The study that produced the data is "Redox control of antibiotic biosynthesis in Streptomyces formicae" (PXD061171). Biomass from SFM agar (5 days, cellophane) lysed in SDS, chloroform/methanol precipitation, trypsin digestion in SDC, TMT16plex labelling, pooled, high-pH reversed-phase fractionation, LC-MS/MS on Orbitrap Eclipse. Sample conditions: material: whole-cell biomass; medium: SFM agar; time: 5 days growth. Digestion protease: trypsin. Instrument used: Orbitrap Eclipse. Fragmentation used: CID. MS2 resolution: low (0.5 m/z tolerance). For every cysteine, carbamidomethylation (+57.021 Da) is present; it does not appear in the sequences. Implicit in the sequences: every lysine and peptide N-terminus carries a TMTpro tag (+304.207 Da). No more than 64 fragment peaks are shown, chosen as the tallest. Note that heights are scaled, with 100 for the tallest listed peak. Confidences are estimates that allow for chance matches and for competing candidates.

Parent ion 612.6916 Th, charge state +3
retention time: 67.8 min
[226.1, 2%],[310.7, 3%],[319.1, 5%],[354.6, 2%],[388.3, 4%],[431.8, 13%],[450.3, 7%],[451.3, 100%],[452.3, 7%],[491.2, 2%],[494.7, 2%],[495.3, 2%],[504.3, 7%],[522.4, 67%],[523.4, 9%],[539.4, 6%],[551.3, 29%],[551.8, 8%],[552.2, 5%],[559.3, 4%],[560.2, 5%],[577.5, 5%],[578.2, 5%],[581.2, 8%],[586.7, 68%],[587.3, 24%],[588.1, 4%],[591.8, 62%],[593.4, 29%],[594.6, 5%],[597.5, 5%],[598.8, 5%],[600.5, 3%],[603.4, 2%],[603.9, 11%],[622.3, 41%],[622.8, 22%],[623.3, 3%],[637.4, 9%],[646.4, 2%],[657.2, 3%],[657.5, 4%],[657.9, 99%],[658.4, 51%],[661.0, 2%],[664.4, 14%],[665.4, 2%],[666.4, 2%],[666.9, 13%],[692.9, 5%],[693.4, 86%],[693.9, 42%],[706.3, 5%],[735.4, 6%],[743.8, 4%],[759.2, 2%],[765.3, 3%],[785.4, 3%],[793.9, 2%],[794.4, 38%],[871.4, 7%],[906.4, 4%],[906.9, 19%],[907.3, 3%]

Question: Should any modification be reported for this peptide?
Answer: No, there is none to report.

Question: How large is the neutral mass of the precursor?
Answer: By the relation M = (m/z − 1.00728) × 3, M is 1835.053 Da.

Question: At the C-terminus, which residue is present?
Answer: Lysine, symbol K.

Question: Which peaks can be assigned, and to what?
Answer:
451.3 → y1
522.4 → y2
593.4 → y3
664.4 → y4
735.4 → y5
491.2 → b1
706.3 → b3
551.3 → b7^2
586.7 → b8^2
622.3 → b9^2
657.9 → b10^2
693.4 → b11^2
646.4 → y4-H2O
785.4 → b4-H2O
452.3 → y1 iso1
523.4 → y2 iso1
665.4 → y4 iso1

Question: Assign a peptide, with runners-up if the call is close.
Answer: WSQPQGLAAAAK, very strong

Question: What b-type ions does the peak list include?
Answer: b1, b3, b7, b8, b9, b10 and b11.

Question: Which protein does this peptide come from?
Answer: Putative membrane protein (KY5_4048, A0A291QC33), residues 490 to 501.

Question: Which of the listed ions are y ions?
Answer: y1, y2, y3, y4 and y5.

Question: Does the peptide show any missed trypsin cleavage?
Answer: The peptide contains none.